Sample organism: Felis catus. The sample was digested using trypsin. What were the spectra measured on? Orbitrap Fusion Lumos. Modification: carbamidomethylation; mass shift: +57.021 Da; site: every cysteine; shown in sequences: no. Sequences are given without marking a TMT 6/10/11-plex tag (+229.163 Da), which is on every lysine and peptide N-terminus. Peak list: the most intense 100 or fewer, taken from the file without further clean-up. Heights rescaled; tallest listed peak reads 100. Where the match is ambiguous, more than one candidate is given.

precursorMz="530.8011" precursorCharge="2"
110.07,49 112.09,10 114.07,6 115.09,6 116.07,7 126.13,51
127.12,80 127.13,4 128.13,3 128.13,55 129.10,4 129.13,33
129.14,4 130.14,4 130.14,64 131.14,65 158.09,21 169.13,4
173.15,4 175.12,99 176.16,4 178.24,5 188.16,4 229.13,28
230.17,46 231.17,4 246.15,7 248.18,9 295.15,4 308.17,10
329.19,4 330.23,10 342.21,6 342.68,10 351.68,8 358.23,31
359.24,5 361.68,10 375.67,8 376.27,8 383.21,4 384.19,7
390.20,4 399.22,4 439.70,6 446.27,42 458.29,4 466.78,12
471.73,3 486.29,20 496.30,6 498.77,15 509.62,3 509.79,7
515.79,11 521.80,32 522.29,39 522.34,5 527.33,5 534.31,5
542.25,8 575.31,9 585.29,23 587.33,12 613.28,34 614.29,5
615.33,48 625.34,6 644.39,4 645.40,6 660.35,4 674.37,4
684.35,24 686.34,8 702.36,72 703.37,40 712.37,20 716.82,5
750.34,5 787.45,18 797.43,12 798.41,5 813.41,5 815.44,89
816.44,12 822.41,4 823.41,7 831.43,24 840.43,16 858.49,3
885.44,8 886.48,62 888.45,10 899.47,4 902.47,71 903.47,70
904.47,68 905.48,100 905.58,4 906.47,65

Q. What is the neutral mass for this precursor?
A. Computed: 1059.588 Da. Method: (m/z − 1.00728) × 2.

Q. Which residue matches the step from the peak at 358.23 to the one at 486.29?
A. It works out to 128.06, which fits glutamine (Q) (residue mass 128.06).

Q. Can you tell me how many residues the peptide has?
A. It contains 7 residues.

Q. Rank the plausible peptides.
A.
1. QQESLAR [99%]

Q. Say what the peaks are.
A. 175.12 (y(1)); 246.15 (y(2)); 359.24 (y(3)); 446.27 (y(4)); 575.31 (y(5)); 358.23 (b(1)); 486.29 (b(2)); 615.33 (b(3)); 702.36 (b(4)); 815.44 (b(5)); 886.48 (b(6)); 158.09 (y(1)-NH3); 229.13 (y(2)-NH3); 342.21 (y(3)-NH3); 686.34 (y(6)-NH3); 684.35 (b(4)-H2O); 797.43 (b(5)-H2O); 798.41 (b(5)-NH3); 330.23 (a(1)); 458.29 (a(2)); 587.33 (a(3)); 674.37 (a(4)); 787.45 (a(5)); 858.49 (a(6)); 521.80 (parent-H2O 2+); 522.29 (parent-NH3 2+); 112.09 (imm. R-NH3); 230.17 (cleaved tag); 126.13 (reporter ion); 127.12 (reporter ion); 127.13 (reporter ion); 128.13 (reporter ion); 128.13 (reporter ion); 129.13 (reporter ion); 129.14 (reporter ion); 130.14 (reporter ion); 130.14 (reporter ion); 131.14 (reporter ion); 231.17 (cleaved tag M+1)

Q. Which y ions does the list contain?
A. y1, y2, y3, y4 and y5.

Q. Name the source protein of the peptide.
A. 2-oxoisovalerate dehydrogenase subunit alpha (TMEM91, A0ABI7XAC1), residues 522 to 528.

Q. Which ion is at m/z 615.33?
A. That's b(3) at m/z 615.33, in other words the first 3 residues (QQE), charge 1+.